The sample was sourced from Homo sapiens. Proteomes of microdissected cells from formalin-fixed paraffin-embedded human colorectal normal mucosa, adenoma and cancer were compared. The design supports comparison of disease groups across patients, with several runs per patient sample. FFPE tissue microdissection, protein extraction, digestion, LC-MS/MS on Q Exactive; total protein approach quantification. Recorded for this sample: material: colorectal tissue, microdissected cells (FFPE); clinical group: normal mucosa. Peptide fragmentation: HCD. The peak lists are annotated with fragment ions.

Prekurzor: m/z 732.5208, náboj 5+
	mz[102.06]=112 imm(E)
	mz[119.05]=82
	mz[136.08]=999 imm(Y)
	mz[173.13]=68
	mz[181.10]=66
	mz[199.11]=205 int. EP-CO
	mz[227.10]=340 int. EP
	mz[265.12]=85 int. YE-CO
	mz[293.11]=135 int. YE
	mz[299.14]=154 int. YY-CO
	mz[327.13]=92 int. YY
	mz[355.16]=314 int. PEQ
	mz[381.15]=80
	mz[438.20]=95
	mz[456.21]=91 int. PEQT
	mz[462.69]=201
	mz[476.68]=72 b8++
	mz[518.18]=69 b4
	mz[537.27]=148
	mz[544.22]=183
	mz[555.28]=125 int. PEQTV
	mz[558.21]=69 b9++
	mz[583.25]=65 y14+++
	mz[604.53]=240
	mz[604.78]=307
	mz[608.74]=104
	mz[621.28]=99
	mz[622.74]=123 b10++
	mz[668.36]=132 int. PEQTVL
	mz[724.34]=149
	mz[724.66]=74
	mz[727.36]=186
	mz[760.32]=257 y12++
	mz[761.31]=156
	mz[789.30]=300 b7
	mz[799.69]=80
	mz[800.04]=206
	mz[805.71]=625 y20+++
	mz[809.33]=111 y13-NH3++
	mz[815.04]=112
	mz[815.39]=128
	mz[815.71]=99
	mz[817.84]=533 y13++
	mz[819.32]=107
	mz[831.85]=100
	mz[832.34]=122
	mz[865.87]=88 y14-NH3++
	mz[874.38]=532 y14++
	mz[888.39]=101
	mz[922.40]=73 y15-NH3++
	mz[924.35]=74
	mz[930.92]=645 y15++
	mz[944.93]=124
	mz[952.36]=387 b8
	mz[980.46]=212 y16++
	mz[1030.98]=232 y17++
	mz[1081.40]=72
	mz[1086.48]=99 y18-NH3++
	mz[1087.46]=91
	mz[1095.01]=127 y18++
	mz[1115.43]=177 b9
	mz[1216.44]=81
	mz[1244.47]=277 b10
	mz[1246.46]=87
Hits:
* GC[Carbamidomethyl]YHN[Deamidated]GVYYEPEQTVLIDNC[Carbamidomethyl]RQQC[Carbamidomethyl]TC[Carbamidomethyl]HAGK 0.90
PTMs: carbamidomethylation on C2, deamidation on N5, carbamidomethylation on C20, carbamidomethylation on C24 and carbamidomethylation on C26 | Precursor error: +5.0 ppm | Matched intensity: 67% | Source protein: IgGFc-binding protein (FCGBP, Q9Y6R7) | Observed mass: 3657.568 Da | Order not shown by the fragments: G1-H4, N5-V7, P11-E12, N19-K30